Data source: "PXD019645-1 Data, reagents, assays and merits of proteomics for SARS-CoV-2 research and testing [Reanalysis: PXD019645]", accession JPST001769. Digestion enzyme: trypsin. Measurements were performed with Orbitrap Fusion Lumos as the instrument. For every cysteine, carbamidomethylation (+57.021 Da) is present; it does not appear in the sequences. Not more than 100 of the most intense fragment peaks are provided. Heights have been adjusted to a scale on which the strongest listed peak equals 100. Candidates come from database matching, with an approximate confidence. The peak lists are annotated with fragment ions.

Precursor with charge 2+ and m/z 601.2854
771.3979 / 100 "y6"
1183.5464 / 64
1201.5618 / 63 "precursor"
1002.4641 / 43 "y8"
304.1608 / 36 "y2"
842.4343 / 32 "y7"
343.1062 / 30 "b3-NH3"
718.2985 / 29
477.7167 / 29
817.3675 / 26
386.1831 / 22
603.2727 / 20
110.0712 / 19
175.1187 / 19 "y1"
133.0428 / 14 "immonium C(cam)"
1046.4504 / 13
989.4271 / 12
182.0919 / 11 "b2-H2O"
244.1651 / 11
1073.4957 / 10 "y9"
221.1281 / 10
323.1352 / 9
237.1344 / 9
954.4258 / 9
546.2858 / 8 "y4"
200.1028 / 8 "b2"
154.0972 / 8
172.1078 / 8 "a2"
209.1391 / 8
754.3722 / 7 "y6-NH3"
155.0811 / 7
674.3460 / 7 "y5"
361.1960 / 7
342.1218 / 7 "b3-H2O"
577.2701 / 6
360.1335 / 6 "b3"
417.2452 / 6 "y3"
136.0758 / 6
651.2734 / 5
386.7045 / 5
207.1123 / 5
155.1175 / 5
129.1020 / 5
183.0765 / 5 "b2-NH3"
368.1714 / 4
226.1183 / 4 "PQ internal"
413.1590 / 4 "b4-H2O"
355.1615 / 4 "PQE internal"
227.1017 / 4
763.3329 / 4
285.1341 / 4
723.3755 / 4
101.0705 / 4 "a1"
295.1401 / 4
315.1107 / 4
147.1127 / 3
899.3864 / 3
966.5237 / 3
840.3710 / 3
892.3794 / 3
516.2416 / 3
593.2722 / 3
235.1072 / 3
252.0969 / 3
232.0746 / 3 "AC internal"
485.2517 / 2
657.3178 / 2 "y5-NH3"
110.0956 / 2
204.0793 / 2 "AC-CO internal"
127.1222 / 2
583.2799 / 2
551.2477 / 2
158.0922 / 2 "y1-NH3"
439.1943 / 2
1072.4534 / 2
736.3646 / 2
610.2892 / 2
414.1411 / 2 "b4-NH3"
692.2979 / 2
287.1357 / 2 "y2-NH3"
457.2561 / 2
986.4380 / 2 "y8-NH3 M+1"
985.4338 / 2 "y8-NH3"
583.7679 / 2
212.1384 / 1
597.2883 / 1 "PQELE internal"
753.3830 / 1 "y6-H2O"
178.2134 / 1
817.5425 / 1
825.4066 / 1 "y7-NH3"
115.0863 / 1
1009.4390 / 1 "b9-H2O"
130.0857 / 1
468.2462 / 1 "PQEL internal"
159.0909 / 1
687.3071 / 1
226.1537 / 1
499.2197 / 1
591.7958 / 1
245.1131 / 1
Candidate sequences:
1. QACAPQELER [99%]
Molecular formula: C48H80N16O18S
Cleavages seen: 9 of 9
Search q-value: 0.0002
Observed mass: 1200.556 Da